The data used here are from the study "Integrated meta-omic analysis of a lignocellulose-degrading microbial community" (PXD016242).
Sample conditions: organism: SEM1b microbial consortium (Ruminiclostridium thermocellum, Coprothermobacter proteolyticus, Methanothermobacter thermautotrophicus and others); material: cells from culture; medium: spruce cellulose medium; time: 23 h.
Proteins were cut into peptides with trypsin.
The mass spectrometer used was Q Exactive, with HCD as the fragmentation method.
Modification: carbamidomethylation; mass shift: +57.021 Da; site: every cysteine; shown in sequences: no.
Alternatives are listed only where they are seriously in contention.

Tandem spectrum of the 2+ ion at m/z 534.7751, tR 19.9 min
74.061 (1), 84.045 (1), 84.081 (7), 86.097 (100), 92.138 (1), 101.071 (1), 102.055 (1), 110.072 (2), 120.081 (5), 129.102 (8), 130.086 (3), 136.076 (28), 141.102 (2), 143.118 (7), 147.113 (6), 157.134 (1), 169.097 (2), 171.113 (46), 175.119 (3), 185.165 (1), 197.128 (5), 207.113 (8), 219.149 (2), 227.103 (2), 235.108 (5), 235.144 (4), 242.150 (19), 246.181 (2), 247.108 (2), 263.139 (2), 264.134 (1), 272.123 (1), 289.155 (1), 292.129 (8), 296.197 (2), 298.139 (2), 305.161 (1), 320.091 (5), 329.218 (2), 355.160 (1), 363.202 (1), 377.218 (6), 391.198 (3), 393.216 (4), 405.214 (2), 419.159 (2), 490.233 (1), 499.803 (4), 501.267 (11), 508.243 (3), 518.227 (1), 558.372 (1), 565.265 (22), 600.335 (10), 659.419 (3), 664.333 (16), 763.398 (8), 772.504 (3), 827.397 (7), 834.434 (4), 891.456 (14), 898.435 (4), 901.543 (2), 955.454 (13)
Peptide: IGAYVGDM(+15.99)VK [confident]
Elemental formula: C47H77N11O15S
Precursor mass error: +3.3 ppm
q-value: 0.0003
From protein: Phosphomethylpyrimidine synthase 1 (thiC1, O27586)
Location: 351-360
Order taken from the database: none
Matched peaks: 84.08 imm K-NH3, 86.10 imm L/I, 129.10 y1-H2O, 130.09 y1-NH3, 136.08 imm Y, 143.12 a2, 147.11 y1, 171.11 b2, 207.11 internal AY-CO, 235.11 internal AY, 235.14 internal YV-CO, 242.15 b3, 246.18 y2, 263.14 internal YV, 272.12 internal VGD, 292.13 internal GAY, 320.09 internal GDM(+15.99), 329.22 y3-CH4SO, 377.22 a4, 391.20 internal GAYV, 393.22 y3, 405.21 b4, 419.16 internal VGDM(+15.99), 490.23 y4-H2O, 501.27 y5-CH4SO, 508.24 y4, 565.27 y5, 600.34 y6-CH4SO, 664.33 y6, 763.40 y7-CH4SO, 827.40 y7, 834.43 y8-CH4SO, 891.46 y9-CH4SO, 898.44 y8, 955.45 y9